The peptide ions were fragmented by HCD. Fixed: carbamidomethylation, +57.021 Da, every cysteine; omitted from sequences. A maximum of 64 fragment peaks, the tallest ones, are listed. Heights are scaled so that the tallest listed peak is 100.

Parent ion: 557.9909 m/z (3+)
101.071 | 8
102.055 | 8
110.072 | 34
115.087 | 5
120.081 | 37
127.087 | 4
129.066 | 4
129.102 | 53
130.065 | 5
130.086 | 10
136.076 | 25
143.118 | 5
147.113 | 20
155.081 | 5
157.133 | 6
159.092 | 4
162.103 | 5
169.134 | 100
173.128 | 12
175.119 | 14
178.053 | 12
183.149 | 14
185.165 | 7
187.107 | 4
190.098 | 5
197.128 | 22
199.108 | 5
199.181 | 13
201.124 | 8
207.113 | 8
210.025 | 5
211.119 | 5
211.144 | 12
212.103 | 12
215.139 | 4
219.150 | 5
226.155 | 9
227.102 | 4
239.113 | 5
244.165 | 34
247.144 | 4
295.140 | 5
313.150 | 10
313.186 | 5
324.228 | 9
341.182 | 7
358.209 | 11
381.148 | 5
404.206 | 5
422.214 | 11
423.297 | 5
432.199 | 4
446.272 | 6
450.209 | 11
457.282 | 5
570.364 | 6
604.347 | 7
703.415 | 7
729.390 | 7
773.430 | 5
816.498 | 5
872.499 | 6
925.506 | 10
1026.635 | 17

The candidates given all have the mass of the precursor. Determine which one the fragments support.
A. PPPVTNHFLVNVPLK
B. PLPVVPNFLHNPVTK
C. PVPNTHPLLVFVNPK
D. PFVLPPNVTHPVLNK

C, i.e. PVPNTHPLLVFVNPK.

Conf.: 99%
Matched peaks:
ion	m/z
immonium H	110.072
immonium F	120.081
y1-H2O	129.102
y1-NH3	130.086
y1	147.113
a2	169.134
internal PL-CO	183.149
b2	197.128
internal TH-CO	211.119
internal PL	211.144
internal PN	212.103
internal VF-CO	219.150
y2-H2O	226.155
internal TH	239.113
y2	244.165
internal VF	247.144
internal PNT-H2O	295.140
internal PNT	313.150
internal PLL	324.228
y3-NH3	341.182
y3	358.209
internal PLLV	423.297
internal PNTH	450.209
y4	457.282
internal PLLVF	570.364
y5	604.347
y6	703.415
y7	816.498
y9	1026.635